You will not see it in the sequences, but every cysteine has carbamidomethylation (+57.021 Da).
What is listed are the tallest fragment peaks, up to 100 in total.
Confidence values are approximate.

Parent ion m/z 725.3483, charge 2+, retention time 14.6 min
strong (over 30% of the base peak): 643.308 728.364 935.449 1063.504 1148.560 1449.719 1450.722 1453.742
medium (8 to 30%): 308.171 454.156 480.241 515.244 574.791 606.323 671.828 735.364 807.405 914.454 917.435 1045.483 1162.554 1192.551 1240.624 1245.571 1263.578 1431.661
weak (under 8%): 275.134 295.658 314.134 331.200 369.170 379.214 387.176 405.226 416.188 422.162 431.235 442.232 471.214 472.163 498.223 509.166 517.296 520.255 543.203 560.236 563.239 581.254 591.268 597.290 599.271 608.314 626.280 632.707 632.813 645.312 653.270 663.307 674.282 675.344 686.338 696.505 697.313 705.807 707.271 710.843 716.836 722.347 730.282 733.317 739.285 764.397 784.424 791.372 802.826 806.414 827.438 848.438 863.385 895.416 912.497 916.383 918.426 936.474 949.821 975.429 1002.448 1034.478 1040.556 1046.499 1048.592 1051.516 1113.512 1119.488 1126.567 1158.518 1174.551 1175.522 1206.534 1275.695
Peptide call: SVAEQEAEFQSPK (0.99)
Chemical formula: C62H96N16O24
Bond coverage: 9 of 12
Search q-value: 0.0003
Protein: Inter-alpha-trypsin inhibitor heavy chain H4 (ITIH4, Q14624)
Residues: 525-537
Observed mass: 1448.682 Da
Specificity: one end was not made by the enzyme
Residues the ladder does not order: S1-V2, F9-Q10, P12-K13
What each peak is: 331.200 (y3) | 606.323 (y5) | 735.364 (y6) | 806.414 (y7) | 935.449 (y8) | 1063.504 (y9) | 1192.551 (y10) | 1263.578 (y11) | 515.244 (b5) | 1119.488 (b10) | 1206.534 (b11) | 442.232 (y4-NH3) | 917.435 (y8-H2O) | 918.426 (y8-NH3) | 1045.483 (y9-H2O) | 1046.499 (y9-NH3) | 1174.551 (y10-H2O) | 1175.522 (y10-NH3) | 1245.571 (y11-H2O) | 369.170 (b4-H2O) | 498.223 (b5-NH3) | 626.280 (b6-H2O) | 697.313 (b7-H2O) | 716.836 (prec-NH3^2)

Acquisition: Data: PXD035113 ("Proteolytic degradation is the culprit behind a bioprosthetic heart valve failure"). Sample origin: Homo sapiens. The study asks which factors drive structural valve deterioration of bioprosthetic heart valves fixed with ethylene glycol diglycidyl ether (EGDE) instead of glutaraldehyde. Proteomes of EGDE-treated bioprosthetic valves explanted because of structural valve deterioration were compared with native aortic valves excised for calcific aortic valve disease. Protein cleavage by trypsin. Instrument for these spectra: maXis.